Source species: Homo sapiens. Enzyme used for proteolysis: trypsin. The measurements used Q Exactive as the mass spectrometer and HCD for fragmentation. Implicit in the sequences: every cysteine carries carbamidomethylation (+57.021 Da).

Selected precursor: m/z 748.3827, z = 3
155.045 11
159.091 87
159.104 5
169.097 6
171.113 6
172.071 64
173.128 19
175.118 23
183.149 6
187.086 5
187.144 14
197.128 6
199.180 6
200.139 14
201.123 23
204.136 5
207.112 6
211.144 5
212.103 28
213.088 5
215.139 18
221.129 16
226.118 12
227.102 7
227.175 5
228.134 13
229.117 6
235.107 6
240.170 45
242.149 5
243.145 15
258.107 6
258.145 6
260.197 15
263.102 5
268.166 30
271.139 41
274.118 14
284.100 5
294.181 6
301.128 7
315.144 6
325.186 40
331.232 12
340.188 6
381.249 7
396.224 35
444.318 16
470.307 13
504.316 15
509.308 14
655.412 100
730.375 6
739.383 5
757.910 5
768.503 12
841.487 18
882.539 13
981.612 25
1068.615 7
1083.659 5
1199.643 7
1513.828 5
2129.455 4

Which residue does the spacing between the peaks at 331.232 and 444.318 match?
Measured gap 113.086 versus residue mass 113.084: a match to leucine or isoleucine (L/I).

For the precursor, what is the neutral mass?
Neutral mass = 3 × (m/z − 1.00728) = 2242.126 Da.

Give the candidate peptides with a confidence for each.
GNVVDWQNDFWNIPNLALK
Confidence: 0.99

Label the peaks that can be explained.
ion	m/z
y2	260.197
y3	331.232
y4	444.318
y6	655.412
y7	768.503
y8	882.539
y9	1068.615
b2	172.071
b3	271.139
b2-NH3	155.045
a3	243.145
int(NIP)	325.186
int(PNLA)	396.224
int(PNLAL)	509.308
imm. W	159.091